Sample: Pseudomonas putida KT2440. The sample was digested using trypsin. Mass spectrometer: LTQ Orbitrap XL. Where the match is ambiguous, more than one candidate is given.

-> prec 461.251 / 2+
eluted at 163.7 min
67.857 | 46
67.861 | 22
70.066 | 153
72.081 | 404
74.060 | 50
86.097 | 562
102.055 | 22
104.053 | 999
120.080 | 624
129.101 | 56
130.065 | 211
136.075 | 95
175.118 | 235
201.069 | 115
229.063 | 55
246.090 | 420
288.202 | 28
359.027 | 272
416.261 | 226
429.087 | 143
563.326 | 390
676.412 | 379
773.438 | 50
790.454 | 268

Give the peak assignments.
imm(M) 104.053 | imm(F) 120.080 | imm(L/I) 86.097 | b2 246.090 | y4 563.326 | y5 676.412 | y6 790.454 | y1 175.118 | y3 416.261 | b2-17 229.063 | y2 288.202

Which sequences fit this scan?
MNLFQLR, almost certain

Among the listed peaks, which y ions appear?
y1, y2, y3, y4, y5 and y6.